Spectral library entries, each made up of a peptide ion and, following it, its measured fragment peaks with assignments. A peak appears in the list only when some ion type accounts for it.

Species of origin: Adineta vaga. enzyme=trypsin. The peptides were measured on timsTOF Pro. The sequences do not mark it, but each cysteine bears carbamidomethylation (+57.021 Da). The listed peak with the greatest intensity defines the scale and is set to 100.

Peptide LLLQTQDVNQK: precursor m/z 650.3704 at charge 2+
227.175	10	b2
242.151	4	int. LQ
258.144	4	y2-NH3
340.261	6	b3
355.235	6	int. LLQ
372.189	4	y3-NH3
389.215	21	y3
488.286	14	y4
537.282	5	y9^2
537.786	5	y9^2+i
551.358	4	b5-H2O
569.369	4	b5
586.283	6	y5-NH3
603.311	27	y5
713.360	4	y6-H2O
714.347	6	y6-NH3
731.368	32	y6
812.455	4	b7
814.402	8	y7-H2O
832.417	100	y7
942.466	15	y8-H2O
960.476	57	y8
1055.547	21	y9-H2O
1073.559	59	y9
1168.631	8	y10-H2O
1186.644	7	y10
1299.730	10	parent
Assignment confidence: 0.99